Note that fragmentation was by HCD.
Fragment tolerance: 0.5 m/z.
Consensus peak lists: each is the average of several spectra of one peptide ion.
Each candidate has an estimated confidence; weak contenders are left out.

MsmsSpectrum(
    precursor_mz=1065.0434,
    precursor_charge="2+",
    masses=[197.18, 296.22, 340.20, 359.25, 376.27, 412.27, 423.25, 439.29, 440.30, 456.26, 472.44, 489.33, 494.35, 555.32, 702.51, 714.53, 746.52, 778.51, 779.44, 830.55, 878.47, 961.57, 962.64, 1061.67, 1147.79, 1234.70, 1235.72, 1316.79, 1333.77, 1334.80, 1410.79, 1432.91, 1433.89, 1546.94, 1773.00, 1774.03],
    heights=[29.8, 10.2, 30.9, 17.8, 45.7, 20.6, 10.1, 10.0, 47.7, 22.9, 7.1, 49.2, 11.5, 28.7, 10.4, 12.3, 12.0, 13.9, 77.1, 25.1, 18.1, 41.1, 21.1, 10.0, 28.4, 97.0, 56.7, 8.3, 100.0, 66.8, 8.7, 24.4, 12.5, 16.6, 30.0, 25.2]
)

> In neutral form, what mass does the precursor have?
A neutral mass of 2128.072 Da follows from (m/z − 1.00728) × 2.

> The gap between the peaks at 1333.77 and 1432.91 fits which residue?
Gap: 99.14 | Match: valine (V) | Residue mass: 99.07

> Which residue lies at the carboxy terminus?
Lysine (K).

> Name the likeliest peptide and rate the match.
QLDPENVVSSVMEVLLNDK
Probability: 99%
Alternative assignments: -

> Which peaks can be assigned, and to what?
| m/z | ion |
|---|---|
| 1333.77 | y12 |
| 1234.70 | y11 |
| 779.44 | b7-NH3 |
| 1334.80 | y12+i |
| 1235.72 | y11+i |
| 489.33 | y4 |
| 376.27 | y3 |
| 961.57 | y8 |
| 340.20 | b3-NH3 |
| 1773.00 | y16 |
| 555.32 | a5 |
| 1147.79 | y10 |
| 1774.03 | y16+i |
| 830.55 | y7 |
| 1432.91 | y13 |
| 962.64 | y8+i |
| 878.47 | b8-NH3 |
| 359.25 | y3-NH3 |
| 1546.94 | y14 |
| 778.51 | b7-H2O |
| 1433.89 | y13+i |
| 1410.79 | b13-H2O |
| 1316.79 | y12-NH3 |
| 472.44 | y4-NH3 |

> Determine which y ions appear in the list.
y3, y4, y7, y8, y10, y11, y12, y13, y14 and y16.

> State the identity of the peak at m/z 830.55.
m/z 830.55 is y7: the last 7 residues (EVLLNDK), charge 1+.

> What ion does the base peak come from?
The peak at m/z 1333.77 belongs to y12, i.e. the last 12 residues (VSSVMEVLLNDK), charge 1+.